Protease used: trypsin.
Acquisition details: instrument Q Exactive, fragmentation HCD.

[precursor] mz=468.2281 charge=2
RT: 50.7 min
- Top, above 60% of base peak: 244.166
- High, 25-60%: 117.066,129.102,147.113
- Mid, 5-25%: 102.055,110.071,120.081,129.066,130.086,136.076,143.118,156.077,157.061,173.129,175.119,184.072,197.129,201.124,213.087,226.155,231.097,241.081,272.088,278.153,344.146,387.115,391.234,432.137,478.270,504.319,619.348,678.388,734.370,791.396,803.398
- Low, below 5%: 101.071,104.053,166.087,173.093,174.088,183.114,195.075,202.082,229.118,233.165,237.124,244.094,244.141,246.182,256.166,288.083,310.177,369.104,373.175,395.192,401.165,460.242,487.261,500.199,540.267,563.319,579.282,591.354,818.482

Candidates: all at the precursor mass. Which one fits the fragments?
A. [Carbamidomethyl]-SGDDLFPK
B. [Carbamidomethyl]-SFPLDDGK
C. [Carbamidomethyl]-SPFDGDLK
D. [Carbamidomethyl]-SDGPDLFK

A fits best. Ion matches (b and y): 10 for A, 2 for B, 2 for C and 4 for D.

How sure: fairly confident
Interpreted peaks:
a(1): 117.066
imm. F: 120.081
y(1)-H2O: 129.102
y(1)-NH3: 130.086
y(1): 147.113
a(2): 174.088
b(2)-H2O: 184.072
DL-CO internal: 201.124
b(2): 202.082
y(2)-H2O: 226.155
DL internal: 229.118
y(2): 244.166
GDD internal: 288.083
y(5)²⁺: 310.177
DDL internal: 344.146
y(3): 391.234
GDDL internal: 401.165
b(4): 432.137
y(4): 504.319
y(5): 619.348
y(6): 734.370
y(7): 791.396